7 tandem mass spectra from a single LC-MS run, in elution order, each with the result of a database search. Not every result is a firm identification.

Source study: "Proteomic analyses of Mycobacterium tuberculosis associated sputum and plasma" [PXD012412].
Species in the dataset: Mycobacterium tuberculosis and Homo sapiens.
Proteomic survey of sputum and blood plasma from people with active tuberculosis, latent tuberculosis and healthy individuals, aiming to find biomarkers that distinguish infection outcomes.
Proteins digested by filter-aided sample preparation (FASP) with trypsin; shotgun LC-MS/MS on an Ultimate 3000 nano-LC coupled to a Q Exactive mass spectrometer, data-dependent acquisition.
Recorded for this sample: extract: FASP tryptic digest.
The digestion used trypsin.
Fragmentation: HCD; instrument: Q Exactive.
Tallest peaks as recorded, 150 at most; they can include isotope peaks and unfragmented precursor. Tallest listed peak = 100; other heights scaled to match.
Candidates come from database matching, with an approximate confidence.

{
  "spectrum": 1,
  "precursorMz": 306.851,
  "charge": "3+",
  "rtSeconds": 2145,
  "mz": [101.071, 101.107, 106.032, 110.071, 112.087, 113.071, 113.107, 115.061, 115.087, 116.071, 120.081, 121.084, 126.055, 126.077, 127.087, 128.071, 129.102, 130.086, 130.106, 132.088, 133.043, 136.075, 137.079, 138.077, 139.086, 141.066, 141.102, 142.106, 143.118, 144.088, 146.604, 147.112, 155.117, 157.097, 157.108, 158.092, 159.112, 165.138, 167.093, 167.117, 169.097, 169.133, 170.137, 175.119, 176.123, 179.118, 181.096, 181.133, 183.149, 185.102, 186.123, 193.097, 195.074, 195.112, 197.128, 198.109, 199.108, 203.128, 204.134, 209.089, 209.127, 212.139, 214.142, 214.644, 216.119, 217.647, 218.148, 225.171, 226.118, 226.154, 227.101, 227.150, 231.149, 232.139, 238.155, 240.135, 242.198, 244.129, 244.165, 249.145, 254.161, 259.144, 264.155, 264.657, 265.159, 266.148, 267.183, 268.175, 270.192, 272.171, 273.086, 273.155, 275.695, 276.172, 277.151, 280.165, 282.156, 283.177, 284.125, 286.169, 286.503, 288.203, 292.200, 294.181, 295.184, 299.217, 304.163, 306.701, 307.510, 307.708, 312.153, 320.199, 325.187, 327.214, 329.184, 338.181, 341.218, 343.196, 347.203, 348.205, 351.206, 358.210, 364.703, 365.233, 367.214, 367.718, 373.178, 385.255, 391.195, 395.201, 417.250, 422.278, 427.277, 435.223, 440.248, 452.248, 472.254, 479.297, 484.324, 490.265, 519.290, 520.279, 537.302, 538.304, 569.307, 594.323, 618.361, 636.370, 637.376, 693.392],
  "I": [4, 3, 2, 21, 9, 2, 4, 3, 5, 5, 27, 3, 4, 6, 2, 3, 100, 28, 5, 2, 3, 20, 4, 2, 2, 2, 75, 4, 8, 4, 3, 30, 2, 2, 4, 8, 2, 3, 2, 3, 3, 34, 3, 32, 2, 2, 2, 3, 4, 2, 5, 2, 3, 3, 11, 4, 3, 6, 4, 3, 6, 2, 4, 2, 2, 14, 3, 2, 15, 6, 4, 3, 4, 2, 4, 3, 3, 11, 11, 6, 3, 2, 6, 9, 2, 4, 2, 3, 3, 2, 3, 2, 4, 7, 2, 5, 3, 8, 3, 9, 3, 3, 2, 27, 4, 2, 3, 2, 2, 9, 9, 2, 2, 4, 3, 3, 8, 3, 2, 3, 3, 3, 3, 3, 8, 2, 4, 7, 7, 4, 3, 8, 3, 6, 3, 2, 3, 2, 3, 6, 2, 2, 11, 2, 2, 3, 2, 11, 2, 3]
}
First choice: [+57.0215]-KPVDKFK, probability 0.40; K[+57.0215]PVDKFK, probability 0.35; something else, probability 0.25
Annotated peaks under the best match: 129.10 (y1-H2O) | 147.11 (y1) | 130.09 (y1-NH3) | 294.18 (y2) | 120.08 (Imm-F) | 636.37 (y5) | 537.30 (y4) | 312.15 (internal PVD) | 283.18 (b2) | 367.21 (y6++) | 422.28 (y3) | 276.17 (y2-H2O) | 391.20 (internal DKF) | 490.27 (internal VDKF) | 203.13 (y3-NH3++) | 186.12 (b1) | 130.11 (y1-H2O isotope) | 295.18 (y2 isotope) | 266.15 (b2-NH3) | 101.11 (Imm-K) | 440.25 (internal PVDK) | 358.21 (y6-H2O++) | 343.20 (internal VDK) | 240.14 (b4-H2O++) | 121.08 (Imm-F isotope) | 538.30 (y4 isotope) | 637.38 (y5 isotope) | 367.72 (y6++ isotope) | 519.29 (y4-H2O) | 277.15 (y2-NH3) | 618.36 (y5-H2O) | 520.28 (y4-NH3)

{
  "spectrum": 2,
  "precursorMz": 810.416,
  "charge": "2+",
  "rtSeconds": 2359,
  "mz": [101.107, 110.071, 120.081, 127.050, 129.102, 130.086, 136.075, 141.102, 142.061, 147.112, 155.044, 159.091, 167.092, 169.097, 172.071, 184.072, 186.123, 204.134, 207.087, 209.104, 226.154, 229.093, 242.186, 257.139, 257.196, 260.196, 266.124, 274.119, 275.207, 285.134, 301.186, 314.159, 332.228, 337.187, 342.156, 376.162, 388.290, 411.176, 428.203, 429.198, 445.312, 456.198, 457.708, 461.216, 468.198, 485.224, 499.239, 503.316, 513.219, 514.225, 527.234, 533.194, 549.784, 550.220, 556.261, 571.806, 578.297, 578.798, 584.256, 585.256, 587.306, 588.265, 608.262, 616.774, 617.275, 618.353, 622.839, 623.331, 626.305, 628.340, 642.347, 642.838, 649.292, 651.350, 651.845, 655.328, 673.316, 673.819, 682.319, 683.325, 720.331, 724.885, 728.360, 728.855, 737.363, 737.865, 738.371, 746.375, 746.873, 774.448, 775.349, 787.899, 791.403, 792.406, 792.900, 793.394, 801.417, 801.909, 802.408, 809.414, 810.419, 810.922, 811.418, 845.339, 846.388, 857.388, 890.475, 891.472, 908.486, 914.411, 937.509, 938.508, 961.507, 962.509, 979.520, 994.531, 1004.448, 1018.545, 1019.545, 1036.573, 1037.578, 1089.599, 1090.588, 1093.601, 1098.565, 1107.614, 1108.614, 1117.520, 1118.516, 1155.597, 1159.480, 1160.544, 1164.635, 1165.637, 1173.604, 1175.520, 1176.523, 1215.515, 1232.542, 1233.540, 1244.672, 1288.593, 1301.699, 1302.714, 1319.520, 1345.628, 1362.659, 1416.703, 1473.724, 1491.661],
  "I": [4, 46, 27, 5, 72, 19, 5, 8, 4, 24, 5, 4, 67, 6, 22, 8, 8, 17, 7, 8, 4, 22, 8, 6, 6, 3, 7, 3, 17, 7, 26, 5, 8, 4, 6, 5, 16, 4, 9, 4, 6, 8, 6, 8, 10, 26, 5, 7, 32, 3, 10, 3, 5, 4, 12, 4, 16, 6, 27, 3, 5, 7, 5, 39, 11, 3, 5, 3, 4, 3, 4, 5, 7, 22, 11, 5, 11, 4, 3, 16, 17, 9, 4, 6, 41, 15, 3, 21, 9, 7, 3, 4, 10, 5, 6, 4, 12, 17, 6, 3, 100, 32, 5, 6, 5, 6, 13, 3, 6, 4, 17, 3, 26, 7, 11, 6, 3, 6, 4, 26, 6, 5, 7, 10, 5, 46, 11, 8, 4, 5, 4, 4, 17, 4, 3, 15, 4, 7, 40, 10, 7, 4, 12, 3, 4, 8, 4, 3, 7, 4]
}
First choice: GNFH[+57.0215]AVYRDDLKK, probability 0.70; something else, probability 0.30
Annotated peaks: 810.42 (precursor++) | 129.10 (y1-H2O) | 1107.61 (y9) | 110.07 (Imm-H) | 737.36 (b12++) | 1232.54 (b10) | 616.77 (b10++) | 513.22 (b4) | 810.92 (precursor++ isotope) | 120.08 (Imm-F) | 584.26 (b5) | 485.22 (a4) | 1036.57 (y8) | 147.11 (y1) | 651.35 (y10++) | 172.07 (b2) | 130.09 (y1-NH3) | 801.91 (precursor-NH3++) | 937.51 (y7) | 275.21 (y2) | 683.33 (b6) | 388.29 (y3) | 737.87 (b12++ isotope) | 556.26 (a5) | 801.42 (precursor-H2O++) | 1301.70 (y10) | 617.28 (b10++ isotope) | 1108.61 (y9 isotope) | 673.32 (b11++) | 527.23 (internal NFH[+57.0215]A) | 1233.54 (b10 isotope) | 724.89 (y11++) | 1117.52 (b9) | 242.19 (internal LK) | 456.20 (internal NFH[+57.0215]) | 1345.63 (b11) | 1473.72 (b12) | 266.12 (internal H[+57.0215]A) | 1215.52 (b10-NH3) | 1090.59 (y9-NH3) | 503.32 (y4) | 774.45 (y6) | 728.86 (b12-NH3++) | 342.16 (internal FH[+57.0215]) | 1037.58 (y8 isotope) | 257.20 (y2-H2O) | 802.41 (precursor-NH3++ isotope) | 314.16 (internal FH[+57.0215]-CO) | 811.42 (precursor++ 2nd isotope) | 155.04 (b2-NH3) | 1089.60 (y9-H2O) | 846.39 (b7) | 608.26 (b10-NH3++) | 642.84 (y10-NH3++) | 655.33 (a6) | 136.08 (Imm-Y) | 642.35 (y10-H2O++) | 728.36 (b12-H2O++) | 101.11 (Imm-K) | 1118.52 (b9 isotope) | 673.82 (b11++ isotope) | 938.51 (y7 isotope) | 738.37 (b12++ 2nd isotope) | 514.23 (b4 isotope) | 585.26 (b5 isotope)

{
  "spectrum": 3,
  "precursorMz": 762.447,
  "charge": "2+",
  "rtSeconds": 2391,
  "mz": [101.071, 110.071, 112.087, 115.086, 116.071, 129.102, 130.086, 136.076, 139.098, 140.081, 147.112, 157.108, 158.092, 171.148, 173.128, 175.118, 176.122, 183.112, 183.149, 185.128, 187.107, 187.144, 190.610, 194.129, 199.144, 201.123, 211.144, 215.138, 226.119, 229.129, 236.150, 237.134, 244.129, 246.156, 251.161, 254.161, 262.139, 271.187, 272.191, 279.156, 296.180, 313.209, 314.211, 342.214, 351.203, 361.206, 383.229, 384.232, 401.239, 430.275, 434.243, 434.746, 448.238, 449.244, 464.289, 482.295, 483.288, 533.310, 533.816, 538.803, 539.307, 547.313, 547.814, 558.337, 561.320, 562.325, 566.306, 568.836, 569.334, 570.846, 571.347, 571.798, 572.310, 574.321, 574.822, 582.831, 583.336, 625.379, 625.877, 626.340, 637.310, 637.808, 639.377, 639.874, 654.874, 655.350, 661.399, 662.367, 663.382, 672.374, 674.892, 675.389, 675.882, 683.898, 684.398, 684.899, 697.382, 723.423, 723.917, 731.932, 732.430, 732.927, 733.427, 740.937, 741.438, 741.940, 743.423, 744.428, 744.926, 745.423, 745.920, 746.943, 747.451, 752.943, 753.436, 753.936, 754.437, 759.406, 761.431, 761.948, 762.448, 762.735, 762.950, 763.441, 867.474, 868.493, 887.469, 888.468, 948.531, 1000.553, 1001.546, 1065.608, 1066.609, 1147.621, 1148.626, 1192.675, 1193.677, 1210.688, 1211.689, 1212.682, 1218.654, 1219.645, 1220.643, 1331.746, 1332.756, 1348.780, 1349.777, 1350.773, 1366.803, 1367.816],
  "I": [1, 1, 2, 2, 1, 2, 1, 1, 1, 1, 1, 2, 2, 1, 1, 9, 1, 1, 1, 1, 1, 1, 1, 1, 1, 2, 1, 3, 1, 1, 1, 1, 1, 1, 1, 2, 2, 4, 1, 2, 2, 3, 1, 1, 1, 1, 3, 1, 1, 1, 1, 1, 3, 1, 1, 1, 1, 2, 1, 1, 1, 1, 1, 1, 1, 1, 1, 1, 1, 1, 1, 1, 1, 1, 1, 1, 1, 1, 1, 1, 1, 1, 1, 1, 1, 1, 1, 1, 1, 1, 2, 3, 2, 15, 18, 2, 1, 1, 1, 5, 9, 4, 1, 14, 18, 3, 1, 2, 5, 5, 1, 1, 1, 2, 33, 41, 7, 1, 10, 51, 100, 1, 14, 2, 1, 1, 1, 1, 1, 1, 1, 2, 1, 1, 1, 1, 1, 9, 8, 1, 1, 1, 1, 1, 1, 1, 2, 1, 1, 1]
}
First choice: RRPLLGASNQALAR isolated at M+1, probability 0.99
Modified residues: none | Matched intensity: 68% | Backbone bonds with an ion: 11 of 13 | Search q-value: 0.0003 | Source protein: Eosinophil peroxidase (EPX, P11678) | Protein positions: 156-169 | Protein's organism: Homo sapiens
Annotated peaks: 762.45 (precursor++ isotope) | 761.95 (precursor++) | 753.94 (precursor-NH3++ isotope) | 753.44 (precursor-NH3++) | 684.40 (y13++ isotope) | 683.90 (y13++) | 762.95 (precursor++ 2nd isotope) | 175.12 (y1) | 1210.69 (y12) | 1211.69 (y12 isotope) | 754.44 (precursor-NH3++ 2nd isotope) | 675.39 (y13-NH3++) | 313.21 (b2) | 157.11 (y1-H2O) | 296.18 (b2-NH3) | 752.94 (precursor-H2O++) | 684.90 (y13++ 2nd isotope) | 112.09 (Imm-R-NH3) | 674.89 (b13++) | 158.09 (y1-NH3) | 1349.78 (y13-NH3) | 583.34 (b11++ isotope) | 582.83 (b11++) | 538.80 (b10-NH3++) | 547.81 (b10++ isotope) | 639.38 (b12++) | 887.47 (y9) | 1366.80 (y13) | 574.32 (b11-NH3++) | 747.45 (b7-NH3) | 1000.55 (y10) | 639.87 (b12++ isotope) | 229.13 (y2-NH3) | 1367.82 (y13 isotope) | 176.12 (y1 isotope) | 547.31 (b10++) | 246.16 (y2) | 1331.75 (b13-NH3) | 483.29 (b9++) | 888.47 (y9 isotope) | 1348.78 (b13) | 1148.63 (b11-NH3 isotope) | 1192.68 (y12-H2O) | 558.34 (y5) | 430.28 (y4) | 539.31 (b10-NH3++ isotope) | 1332.76 (b13-NH3 isotope) | 1147.62 (b11-NH3) | 342.21 (y3-NH3) | 574.82 (b11-NH3++ isotope) | 948.53 (b9-NH3) | 1350.77 (y13-NH3 isotope) | 759.41 (y7) | 314.21 (b2 isotope) | 672.37 (y6) | 101.07 (Imm-Q) | 1193.68 (y12-H2O isotope) | 655.35 (y6-NH3)

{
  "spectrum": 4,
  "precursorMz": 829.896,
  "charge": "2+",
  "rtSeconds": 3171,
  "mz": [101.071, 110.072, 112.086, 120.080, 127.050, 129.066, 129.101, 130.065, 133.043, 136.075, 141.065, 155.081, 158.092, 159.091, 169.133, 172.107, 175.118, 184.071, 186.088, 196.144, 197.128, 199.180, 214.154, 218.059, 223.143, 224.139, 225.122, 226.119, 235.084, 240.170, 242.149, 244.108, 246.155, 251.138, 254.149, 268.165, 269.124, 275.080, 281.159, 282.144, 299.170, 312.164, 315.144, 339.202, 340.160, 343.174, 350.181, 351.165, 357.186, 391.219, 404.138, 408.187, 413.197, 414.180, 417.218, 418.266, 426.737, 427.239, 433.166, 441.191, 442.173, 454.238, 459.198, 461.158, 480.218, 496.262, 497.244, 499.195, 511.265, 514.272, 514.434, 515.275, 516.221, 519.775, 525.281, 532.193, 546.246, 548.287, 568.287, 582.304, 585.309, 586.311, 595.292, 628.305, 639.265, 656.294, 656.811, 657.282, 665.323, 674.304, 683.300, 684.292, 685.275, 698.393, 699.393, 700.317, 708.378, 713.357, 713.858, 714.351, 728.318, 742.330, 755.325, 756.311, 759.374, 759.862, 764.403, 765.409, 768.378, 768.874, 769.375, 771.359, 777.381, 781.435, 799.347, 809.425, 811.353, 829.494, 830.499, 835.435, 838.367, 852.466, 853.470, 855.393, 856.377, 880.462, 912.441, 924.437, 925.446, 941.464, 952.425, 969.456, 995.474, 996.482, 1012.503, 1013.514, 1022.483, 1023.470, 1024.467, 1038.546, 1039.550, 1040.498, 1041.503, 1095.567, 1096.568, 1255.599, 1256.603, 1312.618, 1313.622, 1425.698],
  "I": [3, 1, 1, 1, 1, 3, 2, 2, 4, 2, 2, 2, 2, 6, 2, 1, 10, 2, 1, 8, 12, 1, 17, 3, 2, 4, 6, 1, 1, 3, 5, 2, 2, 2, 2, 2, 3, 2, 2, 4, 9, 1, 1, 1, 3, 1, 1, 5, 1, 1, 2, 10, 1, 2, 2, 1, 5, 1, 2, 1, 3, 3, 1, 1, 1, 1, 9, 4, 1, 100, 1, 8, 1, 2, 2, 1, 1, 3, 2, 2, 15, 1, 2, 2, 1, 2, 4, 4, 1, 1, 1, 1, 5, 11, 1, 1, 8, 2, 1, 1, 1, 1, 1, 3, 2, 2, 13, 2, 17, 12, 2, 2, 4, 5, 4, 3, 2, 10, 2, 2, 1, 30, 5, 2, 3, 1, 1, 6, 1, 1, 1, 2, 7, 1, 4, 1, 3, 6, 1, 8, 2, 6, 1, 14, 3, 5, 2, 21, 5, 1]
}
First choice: QLGC[+57.0215]GWAM[+57.0215]LAPGNAR, probability 0.75; something else, probability 0.25
Annotated peaks: 514.27 (y5) | 214.15 (a2) | 585.31 (y6) | 698.39 (y7) | 175.12 (y1) | 299.17 (b3) | 497.24 (y5-NH3) | 515.28 (y5 isotope) | 225.12 (b2-NH3) | 159.09 (Imm-W) | 242.15 (b2) | 685.28 (b6-NH3) | 133.04 (Imm-C(cam)) | 224.14 (b2-H2O) | 499.20 (b5-NH3) | 282.14 (b3-NH3) | 340.16 (internal APGN) | 442.17 (b4-NH3) | 756.31 (b7-NH3) | 101.07 (a1) | 218.06 (internal GC[+57.0215]) | 269.12 (internal PGN) | 417.22 (y4) | 155.08 (internal PG) | 281.16 (b3-H2O) | 246.16 (y2) | 404.14 (internal C[+57.0215]GW) | 158.09 (y1-NH3) | 244.11 (internal GW) | 275.08 (internal GC[+57.0215]G) | 568.29 (y6-NH3) | 586.31 (y6 isotope) | 441.19 (b4-H2O) | 461.16 (internal GC[+57.0215]GW) | 339.20 (internal LAPG) | 343.17 (y3-NH3) | 699.39 (y7 isotope) | 684.29 (b6-H2O) | 186.09 (internal NA) | 755.33 (b7-H2O) | 112.09 (Imm-R-NH3) | 315.14 (internal GWA) | 516.22 (b5) | 226.12 (internal APG) | 459.20 (b4)

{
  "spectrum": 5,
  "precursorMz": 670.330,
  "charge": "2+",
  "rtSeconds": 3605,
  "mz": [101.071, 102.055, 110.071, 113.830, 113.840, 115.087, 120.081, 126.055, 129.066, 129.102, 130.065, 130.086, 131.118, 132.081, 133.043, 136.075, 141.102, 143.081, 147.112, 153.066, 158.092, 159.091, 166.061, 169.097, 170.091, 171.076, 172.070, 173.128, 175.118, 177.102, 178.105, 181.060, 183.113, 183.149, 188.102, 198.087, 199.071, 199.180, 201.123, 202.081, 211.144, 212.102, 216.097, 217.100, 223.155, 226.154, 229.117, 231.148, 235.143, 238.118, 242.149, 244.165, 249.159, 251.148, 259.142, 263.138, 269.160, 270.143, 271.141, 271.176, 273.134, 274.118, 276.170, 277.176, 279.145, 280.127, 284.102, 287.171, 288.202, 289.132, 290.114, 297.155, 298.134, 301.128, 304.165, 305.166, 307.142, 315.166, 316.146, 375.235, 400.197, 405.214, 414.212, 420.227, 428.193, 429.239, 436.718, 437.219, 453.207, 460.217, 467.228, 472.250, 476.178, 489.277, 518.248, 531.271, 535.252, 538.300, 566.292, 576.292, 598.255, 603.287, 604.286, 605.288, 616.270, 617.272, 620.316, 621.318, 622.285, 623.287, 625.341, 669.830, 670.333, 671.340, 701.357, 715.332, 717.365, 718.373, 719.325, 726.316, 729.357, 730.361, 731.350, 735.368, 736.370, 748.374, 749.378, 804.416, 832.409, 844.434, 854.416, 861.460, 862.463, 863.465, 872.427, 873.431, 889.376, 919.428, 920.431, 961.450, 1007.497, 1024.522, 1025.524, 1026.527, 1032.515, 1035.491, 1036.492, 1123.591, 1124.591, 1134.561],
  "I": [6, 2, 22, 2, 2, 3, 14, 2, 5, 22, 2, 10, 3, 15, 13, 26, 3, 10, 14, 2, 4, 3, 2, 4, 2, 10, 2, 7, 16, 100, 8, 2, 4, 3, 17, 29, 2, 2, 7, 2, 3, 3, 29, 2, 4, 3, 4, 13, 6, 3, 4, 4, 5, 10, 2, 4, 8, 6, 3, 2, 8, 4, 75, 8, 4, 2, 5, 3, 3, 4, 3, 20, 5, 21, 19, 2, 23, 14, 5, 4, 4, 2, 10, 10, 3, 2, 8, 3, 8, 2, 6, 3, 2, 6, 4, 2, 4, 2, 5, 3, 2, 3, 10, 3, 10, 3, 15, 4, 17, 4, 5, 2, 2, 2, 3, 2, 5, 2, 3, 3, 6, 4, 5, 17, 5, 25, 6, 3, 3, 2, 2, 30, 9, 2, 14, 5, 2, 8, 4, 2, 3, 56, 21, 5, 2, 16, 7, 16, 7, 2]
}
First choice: not identified

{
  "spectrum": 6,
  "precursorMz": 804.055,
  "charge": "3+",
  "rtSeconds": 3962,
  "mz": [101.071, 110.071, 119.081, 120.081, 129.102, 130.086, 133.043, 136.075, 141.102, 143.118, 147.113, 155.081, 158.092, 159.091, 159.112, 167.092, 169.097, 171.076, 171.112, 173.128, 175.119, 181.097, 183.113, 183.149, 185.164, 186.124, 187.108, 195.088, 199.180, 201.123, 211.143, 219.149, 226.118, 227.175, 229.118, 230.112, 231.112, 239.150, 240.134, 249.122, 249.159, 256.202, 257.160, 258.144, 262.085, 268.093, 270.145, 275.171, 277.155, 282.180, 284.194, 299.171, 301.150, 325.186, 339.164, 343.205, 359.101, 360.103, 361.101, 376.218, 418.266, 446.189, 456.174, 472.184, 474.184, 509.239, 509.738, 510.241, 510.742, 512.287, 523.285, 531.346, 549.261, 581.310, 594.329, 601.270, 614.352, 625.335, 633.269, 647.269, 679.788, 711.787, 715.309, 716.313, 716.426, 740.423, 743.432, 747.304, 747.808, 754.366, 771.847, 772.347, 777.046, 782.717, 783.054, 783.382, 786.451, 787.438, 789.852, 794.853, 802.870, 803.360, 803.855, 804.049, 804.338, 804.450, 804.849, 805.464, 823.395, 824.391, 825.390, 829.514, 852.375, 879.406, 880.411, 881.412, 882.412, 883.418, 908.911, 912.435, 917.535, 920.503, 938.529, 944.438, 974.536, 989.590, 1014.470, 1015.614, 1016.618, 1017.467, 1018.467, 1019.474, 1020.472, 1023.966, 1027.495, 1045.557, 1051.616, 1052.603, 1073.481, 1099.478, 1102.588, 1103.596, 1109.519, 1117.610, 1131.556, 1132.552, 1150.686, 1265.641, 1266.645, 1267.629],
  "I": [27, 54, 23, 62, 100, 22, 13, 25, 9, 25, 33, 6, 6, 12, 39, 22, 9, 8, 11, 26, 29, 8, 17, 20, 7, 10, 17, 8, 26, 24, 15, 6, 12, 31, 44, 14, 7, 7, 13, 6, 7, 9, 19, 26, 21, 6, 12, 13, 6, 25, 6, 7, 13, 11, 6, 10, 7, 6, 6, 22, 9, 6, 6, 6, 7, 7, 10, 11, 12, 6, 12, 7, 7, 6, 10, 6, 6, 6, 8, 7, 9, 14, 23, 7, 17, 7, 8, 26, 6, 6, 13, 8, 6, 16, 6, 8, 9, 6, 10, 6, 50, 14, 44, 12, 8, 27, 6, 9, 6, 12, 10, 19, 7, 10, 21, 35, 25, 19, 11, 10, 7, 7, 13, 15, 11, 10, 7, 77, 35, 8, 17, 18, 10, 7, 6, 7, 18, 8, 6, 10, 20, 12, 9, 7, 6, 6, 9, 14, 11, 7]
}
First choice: KGDTFSC[+57.0215]M[+15.9949]VGH[+57.0215]EALPLAFTQK, probability 0.65; something else, probability 0.35
Annotated peaks: 129.10 (y1-H2O) | 120.08 (Imm-F) | 110.07 (Imm-H) | 147.11 (y1) | 101.07 (Imm-Q) | 258.14 (y2-NH3) | 747.30 (b13++) | 282.18 (internal ALP) | 376.22 (y3) | 130.09 (y1-NH3) | 257.16 (y2-H2O) | 782.72 (precursor-CH4SO+++) | 944.44 (b17++) | 711.79 (b12++) | 301.15 (b3) | 133.04 (Imm-C(cam)) | 275.17 (y2) | 804.05 (precursor+++) | 523.29 (y4) | 908.91 (b16++) | 879.41 (y15-NH3++) | 186.12 (b2) | 594.33 (y5) | 169.10 (b2-NH3) | 786.45 (y7-H2O) | 783.38 (precursor-CH4SO+++ 2nd isotope) | 1117.61 (y10) | 549.26 (b5) | 917.54 (y8) | 852.38 (b15++) | 647.27 (b11++) | 787.44 (y7-NH3) | 747.81 (b13++ isotope) | 472.18 (b8++) | 794.85 (b14-H2O++) | 783.05 (precursor-CH4SO+++ isotope)

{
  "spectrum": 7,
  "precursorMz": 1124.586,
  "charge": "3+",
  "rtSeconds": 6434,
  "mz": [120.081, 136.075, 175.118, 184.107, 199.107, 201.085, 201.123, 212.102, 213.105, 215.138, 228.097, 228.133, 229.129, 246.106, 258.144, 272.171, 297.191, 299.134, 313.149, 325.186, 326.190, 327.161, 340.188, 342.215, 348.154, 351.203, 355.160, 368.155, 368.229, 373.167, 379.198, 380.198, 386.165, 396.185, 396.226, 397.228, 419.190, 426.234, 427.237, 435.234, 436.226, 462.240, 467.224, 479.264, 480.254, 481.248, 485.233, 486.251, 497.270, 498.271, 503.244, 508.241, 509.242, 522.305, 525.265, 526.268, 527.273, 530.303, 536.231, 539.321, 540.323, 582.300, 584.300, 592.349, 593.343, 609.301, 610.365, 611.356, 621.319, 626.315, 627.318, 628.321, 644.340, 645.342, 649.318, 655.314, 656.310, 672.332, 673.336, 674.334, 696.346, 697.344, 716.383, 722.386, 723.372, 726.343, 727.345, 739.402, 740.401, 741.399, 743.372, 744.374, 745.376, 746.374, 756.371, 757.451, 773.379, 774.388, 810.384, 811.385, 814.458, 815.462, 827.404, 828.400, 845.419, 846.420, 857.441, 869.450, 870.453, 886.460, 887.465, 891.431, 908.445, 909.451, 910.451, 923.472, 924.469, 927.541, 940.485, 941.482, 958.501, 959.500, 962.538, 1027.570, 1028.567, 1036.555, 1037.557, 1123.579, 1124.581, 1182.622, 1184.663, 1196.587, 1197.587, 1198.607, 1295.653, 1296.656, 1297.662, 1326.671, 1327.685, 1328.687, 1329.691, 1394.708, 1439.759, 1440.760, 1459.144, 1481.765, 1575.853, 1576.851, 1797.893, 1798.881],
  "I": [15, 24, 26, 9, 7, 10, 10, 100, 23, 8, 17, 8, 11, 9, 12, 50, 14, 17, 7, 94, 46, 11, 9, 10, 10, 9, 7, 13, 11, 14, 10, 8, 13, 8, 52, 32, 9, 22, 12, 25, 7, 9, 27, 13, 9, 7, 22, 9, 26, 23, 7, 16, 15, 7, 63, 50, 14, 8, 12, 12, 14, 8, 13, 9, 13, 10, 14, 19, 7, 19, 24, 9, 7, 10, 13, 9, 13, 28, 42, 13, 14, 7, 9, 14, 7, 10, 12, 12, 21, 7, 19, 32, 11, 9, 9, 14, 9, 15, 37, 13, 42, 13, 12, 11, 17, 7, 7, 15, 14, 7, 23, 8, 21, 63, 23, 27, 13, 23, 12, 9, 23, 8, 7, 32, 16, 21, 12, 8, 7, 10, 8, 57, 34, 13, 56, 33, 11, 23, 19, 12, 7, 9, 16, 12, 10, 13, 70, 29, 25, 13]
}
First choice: DSAIGFSRVPPRIDSGLYLGSGYFTAIQNLR isolated at M+1, probability 0.60; something else, probability 0.40
Annotated peaks: 1575.85 (y29-H2O++) | 1196.59 (b23-NH3++) | 175.12 (y1) | 136.08 (Imm-Y) | 1326.67 (y12) | 1327.69 (y12 isotope) | 1439.76 (y13) | 120.08 (Imm-F) | 1328.69 (y12 2nd isotope) | 1440.76 (y13 isotope) | 1182.62 (y10) | 246.11 (a3) | 530.30 (y4) | 1329.69 (y12 3rd isotope) | 962.54 (y8)